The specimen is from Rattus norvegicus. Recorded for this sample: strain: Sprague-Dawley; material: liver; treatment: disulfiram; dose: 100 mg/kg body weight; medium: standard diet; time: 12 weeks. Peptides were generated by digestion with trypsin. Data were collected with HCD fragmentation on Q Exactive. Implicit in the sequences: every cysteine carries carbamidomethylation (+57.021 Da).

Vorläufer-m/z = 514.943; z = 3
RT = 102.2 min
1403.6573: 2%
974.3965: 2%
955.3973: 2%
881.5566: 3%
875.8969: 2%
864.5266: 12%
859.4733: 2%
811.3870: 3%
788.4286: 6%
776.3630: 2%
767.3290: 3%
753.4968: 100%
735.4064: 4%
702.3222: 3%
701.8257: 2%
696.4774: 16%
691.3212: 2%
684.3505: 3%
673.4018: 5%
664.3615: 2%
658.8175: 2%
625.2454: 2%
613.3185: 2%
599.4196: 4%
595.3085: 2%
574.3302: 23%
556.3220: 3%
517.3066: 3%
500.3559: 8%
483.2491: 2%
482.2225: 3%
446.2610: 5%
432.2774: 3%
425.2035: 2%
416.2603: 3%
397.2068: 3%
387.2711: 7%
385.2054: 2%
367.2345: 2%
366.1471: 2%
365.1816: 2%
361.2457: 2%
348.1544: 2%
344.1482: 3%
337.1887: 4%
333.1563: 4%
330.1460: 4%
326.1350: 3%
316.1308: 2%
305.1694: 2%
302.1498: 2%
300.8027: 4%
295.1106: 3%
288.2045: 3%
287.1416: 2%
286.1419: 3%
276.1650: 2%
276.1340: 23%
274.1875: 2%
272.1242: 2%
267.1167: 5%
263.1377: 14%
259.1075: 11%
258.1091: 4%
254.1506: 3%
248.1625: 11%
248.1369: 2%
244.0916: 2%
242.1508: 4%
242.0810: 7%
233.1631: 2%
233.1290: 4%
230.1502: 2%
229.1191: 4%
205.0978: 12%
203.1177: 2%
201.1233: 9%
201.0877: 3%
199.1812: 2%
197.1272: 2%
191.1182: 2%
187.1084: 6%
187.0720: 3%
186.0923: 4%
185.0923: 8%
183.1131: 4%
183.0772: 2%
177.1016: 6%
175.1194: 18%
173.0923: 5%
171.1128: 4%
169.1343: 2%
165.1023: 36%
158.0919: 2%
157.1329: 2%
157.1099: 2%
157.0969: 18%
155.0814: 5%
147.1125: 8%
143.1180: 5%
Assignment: EVDVGLAADVGTLQR
Match confidence: near certain
Alternatives: -
Modified residues: none; Chemical formula: C65H111N19O24; Theoretical neutral mass: 1541.8049 Da; Bonds covered: 10 of 14; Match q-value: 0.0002; From protein: Delta(3,5)-Delta(2,4)-dienoyl-CoA isomerase, mitochondrial (Ech1, Q62651); Taxon: Rattus norvegicus; Neutral mass: 1541.807 Da; Residues the ladder does not order: E1-V2, V4-L6, L13-Q14
Peak annotations: 574.3302 y5, 175.1194 y1, 201.1233 a2, 788.4286 y7, 673.4018 y6, 229.1191 b2, 517.3066 y4, 556.3220 y5-H2O, 482.2225 b5-H2O, 326.1350 b3-H2O, 684.3505 b7, 416.2603 y3, 344.1482 b3, 595.3085 b6-H2O, 425.2035 b4-H2O, 859.4733 y8, 613.3185 b6, 158.0919 y1-NH3, 157.1099 y1-H2O
Probably mixed in: FQGPVLLVR (2+), giving 274.1875 y2, 276.1340 b2, 333.1563 b3, 387.2711 y3, 500.3559 y4, 696.4774 y6, 753.4968 y7, 881.5566 y8